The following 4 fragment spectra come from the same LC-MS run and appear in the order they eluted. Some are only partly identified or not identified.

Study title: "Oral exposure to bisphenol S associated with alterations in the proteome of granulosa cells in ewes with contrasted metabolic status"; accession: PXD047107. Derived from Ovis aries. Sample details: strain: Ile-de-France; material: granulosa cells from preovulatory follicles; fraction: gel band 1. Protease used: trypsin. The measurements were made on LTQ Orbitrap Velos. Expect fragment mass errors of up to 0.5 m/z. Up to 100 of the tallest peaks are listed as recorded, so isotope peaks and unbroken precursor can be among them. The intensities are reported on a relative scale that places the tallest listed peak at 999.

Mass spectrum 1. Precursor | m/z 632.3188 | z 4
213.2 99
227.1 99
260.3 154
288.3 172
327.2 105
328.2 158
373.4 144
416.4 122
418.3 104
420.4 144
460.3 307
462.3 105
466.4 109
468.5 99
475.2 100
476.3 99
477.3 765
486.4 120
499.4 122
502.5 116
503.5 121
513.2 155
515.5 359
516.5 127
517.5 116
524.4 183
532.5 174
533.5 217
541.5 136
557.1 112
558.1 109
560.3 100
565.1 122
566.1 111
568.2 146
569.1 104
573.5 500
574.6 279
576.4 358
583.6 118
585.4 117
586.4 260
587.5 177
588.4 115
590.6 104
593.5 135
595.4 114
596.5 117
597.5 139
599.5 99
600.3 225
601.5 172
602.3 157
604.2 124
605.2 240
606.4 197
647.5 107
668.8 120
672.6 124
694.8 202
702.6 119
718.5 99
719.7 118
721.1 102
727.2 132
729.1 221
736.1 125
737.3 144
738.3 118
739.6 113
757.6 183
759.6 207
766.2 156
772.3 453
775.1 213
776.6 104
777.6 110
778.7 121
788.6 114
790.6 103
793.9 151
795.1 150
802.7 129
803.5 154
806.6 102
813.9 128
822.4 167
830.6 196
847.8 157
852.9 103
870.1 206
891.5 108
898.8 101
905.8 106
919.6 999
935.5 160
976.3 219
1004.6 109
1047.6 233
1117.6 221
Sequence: not identified

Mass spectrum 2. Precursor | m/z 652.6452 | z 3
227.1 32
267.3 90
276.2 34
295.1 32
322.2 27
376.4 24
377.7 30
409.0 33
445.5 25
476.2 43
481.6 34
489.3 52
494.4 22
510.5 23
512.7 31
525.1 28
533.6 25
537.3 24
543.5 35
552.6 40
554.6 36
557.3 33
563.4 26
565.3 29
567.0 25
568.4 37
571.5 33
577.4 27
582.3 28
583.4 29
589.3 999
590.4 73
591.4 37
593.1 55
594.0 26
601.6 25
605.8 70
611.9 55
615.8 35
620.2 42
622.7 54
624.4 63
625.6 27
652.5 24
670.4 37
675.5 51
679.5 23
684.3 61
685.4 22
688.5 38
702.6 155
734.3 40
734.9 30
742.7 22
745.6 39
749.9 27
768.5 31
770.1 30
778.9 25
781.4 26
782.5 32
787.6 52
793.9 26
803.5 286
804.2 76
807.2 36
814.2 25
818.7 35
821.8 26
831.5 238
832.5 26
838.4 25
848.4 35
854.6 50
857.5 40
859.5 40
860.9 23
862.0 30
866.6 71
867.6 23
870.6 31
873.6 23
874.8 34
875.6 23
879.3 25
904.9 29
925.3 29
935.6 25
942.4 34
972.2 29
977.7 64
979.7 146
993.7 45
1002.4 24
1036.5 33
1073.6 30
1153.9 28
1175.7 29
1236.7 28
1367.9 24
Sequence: FFTFHADIC(pam)TLPDTEK (90%)
Backbone bonds with an ion: 7 of 15; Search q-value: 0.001
Fragment assignments: 589.3 y5; 702.6 y6; 803.5 y7; 977.7 y8; 831.5 y14++; 543.5 b4; 866.6 b7; 979.7 b8; 1367.9 b11; 267.3 a2; 590.4 y5 iso1; 867.6 b7 iso1

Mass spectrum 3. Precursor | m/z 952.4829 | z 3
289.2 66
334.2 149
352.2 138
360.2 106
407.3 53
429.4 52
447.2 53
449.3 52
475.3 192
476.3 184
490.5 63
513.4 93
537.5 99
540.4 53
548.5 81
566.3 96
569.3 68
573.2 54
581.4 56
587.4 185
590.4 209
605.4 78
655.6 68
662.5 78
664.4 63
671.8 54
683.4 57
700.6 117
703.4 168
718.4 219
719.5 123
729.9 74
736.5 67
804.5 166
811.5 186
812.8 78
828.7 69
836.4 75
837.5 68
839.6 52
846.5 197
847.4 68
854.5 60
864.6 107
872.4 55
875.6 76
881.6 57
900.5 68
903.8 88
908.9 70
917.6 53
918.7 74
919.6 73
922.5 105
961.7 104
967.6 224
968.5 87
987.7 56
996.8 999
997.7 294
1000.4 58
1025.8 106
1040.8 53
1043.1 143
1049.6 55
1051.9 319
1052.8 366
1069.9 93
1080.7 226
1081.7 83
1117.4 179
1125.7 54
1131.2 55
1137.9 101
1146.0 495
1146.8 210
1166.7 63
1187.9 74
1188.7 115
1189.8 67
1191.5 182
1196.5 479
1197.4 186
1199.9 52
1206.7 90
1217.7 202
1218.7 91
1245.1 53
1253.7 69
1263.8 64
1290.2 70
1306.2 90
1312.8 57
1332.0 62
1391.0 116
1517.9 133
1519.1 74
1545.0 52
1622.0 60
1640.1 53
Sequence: SYTITGLQPGTDYKIHLYTLN(deam)DNAR (90%); SYTITGLQPGTDYKIHLYTLNDN(deam)AR (5%)
The site of the modification is ambiguous.
Backbone bonds with an ion: 17 of 24; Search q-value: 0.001
Fragment assignments (top candidate): 360.2 y3; 475.3 y4; 590.4 y5; 703.4 y6; 804.5 y7; 967.6 y8; 1080.7 y9; 1217.7 y10; 729.9 y12++; 1622.0 y13; 996.8 y17++; 1117.4 y19++; 1146.0 y20++; 1196.5 y21++; 352.2 b3; 566.3 b5; 736.5 b7; 864.6 b8; 961.7 b9; 1191.5 b21++; 1312.8 y11-H2O; 334.2 b3-H2O; 605.4 b6-H2O; 718.4 b7-H2O; 846.5 b8-H2O; 719.5 b7-H2O iso1; 968.5 y8 iso1; 1081.7 y9 iso1; 1218.7 y10 iso1

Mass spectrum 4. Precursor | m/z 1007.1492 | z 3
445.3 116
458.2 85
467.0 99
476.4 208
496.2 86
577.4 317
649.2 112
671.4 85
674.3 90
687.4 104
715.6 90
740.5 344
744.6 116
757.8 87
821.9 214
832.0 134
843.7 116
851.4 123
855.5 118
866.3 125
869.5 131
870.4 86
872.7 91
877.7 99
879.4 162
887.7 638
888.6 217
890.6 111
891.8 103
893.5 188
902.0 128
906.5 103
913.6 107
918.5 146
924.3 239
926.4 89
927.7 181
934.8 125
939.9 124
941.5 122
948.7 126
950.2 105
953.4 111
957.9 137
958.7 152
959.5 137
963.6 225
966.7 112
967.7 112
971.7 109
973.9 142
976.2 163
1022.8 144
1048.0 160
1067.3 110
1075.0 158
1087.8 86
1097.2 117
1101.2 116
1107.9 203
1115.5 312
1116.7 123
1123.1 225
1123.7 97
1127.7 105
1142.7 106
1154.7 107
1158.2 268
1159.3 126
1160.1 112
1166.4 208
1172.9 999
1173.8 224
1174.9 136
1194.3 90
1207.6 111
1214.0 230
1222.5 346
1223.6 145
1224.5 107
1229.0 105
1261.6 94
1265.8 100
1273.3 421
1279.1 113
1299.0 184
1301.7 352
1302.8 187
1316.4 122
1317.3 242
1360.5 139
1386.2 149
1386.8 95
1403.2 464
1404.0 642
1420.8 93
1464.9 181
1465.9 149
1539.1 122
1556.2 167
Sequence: unassigned